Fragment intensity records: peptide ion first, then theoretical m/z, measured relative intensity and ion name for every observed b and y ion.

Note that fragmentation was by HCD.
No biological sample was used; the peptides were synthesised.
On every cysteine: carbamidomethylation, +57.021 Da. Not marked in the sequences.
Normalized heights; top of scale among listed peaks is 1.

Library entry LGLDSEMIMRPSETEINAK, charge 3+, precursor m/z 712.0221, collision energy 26
```
#1 [147.1128,0.07] <y1>
#2 [171.1128,0.15] <b2>
#3 [284.1969,0.09] <b3>
#4 [332.1928,0.03] <y3>
#5 [399.2238,0.14] <b4>
#6 [486.2558,0.02] <b5>
#7 [572.8015,0.12] <y10++>
#8 [573.7859,0.08] <b10++>
#9 [615.2985,0.03] <b6>
#10 [638.3217,0.27] <y11++>
#11 [694.8638,0.25] <y12++>
#12 [760.3840,0.46] <y13++>
#13 [824.9053,0.27] <y14++>
#14 [859.4230,0.07] <b8>
#15 [868.4213,0.69] <y15++>
#16 [925.9348,1.00] <y16++>
#17 [982.4768,0.35] <y17++>
#18 [988.4946,0.17] <y9>
#19 [1010.9875,0.83] <y18++>
#20 [1146.5646,0.03] <b10>
```

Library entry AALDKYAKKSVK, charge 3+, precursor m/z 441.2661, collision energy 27
```
#1 [143.0815,0.19] <b2>
#2 [147.1128,0.05] <y1>
#3 [333.2133,0.03] <y3>
#4 [412.2554,0.03] <y7++>
#5 [461.3082,0.05] <y4>
#6 [476.3029,0.16] <y8++>
#7 [495.2926,0.01] <b9++>
#8 [533.8164,0.29] <y9++>
#9 [588.3428,0.04] <b11++>
#10 [589.4032,0.02] <y5>
#11 [590.3585,1.00] <y10++>
#12 [625.8770,0.44] <y11++>
#13 [660.4403,0.05] <y6>
#14 [823.5036,0.08] <y7>
```

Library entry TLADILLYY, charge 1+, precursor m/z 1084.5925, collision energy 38
```
#1 [182.0812,0.01] <y1>
#2 [215.1390,0.87] <b2>
#3 [286.1761,0.21] <b3>
#4 [345.1445,0.07] <y2>
#5 [401.2031,1.00] <b4>
#6 [514.2871,0.30] <b5>
#7 [627.3712,0.05] <b6>
#8 [740.4553,0.01] <b7>
```

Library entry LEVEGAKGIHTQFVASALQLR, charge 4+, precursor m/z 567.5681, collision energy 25
```
#1 [175.1190,0.08] <y1>
#2 [208.6344,0.04] <y3++>
#3 [243.1339,0.30] <b2>
#4 [265.1765,0.28] <y4++>
#5 [288.2030,0.27] <y2>
#6 [300.6950,0.11] <y5++>
#7 [342.2024,0.06] <b3>
#8 [344.2110,0.18] <y6++>
#9 [379.7296,0.09] <y7++>
#10 [416.2616,1.00] <y3>
#11 [421.8946,0.14] <b12+++>
#12 [429.2638,0.01] <y8++>
#13 [470.9174,0.30] <b13+++>
#14 [471.2449,0.27] <b4>
#15 [495.2842,0.07] <y13+++>
#16 [503.9402,0.11] <b14+++>
#17 [517.7851,0.02] <b10++>
#18 [527.6192,0.06] <b15+++>
#19 [529.3456,0.82] <y4>
#20 [556.6299,0.05] <b16+++>
#21 [568.3090,0.14] <b11++>
#22 [580.3090,0.01] <b17+++>
#23 [599.3035,0.03] <b6>
#24 [599.6758,0.02] <y17+++>
#25 [600.3828,0.36] <y5>
#26 [632.3383,0.23] <b12++>
#27 [642.6901,0.03] <y18+++>
#28 [675.7128,0.22] <y19+++>
#29 [685.8806,0.01] <y12++>
#30 [687.4148,0.55] <y6>
#31 [698.3845,0.01] <b20+++>
#32 [705.8724,0.87] <b13++>
#33 [718.7271,0.15] <y20+++>
#34 [727.3985,0.01] <b7>
#35 [742.4226,0.02] <y13++>
#36 [755.4066,0.43] <b14++>
#37 [758.4519,0.43] <y7>
#38 [770.9333,0.01] <y14++>
#39 [784.4199,0.01] <b8>
#40 [790.9252,0.36] <b15++>
#41 [834.4412,0.18] <b16++>
#42 [857.5203,0.03] <y8>
#43 [869.9598,0.17] <b17++>
#44 [897.5040,0.01] <b9>
#45 [926.5018,0.02] <b18++>
#46 [990.5311,0.01] <b19++>
#47 [1004.5887,0.02] <y9>
#48 [1034.5629,0.01] <b10>
#49 [1135.6106,0.01] <b11>
```

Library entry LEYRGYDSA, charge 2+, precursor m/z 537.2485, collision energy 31
```
#1 [177.0870,0.36] <y2>
#2 [243.1339,0.27] <b2>
#3 [292.1139,0.02] <y3>
#4 [391.6952,0.01] <b6++>
#5 [449.2087,0.07] <b7++>
#6 [492.7247,0.03] <b8++>
#7 [562.2984,0.07] <b4>
#8 [619.3198,0.05] <b5>
#9 [668.2998,0.08] <y6>
#10 [782.3832,0.16] <b6>
#11 [831.3632,1.00] <y7>
#12 [897.4101,0.89] <b7>
#13 [960.4058,0.49] <y8>
#14 [984.4421,0.17] <b8>
```

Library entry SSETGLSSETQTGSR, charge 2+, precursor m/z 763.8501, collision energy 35
```
#1 [175.0713,0.13] <b2>
#2 [175.1190,0.12] <y1>
#3 [304.1139,0.06] <b3>
#4 [319.1725,0.11] <y3>
#5 [405.1616,0.07] <b4>
#6 [420.2201,0.13] <y4>
#7 [462.1831,0.06] <b5>
#8 [548.2787,0.11] <y5>
#9 [649.3264,0.27] <y6>
#10 [778.3690,0.21] <y7>
#11 [865.4010,0.57] <y8>
#12 [952.4330,1.00] <y9>
#13 [1065.5171,0.19] <y10>
#14 [1122.5386,0.42] <y11>
#15 [1223.5862,0.26] <y12>
#16 [1352.6288,0.04] <y13>
```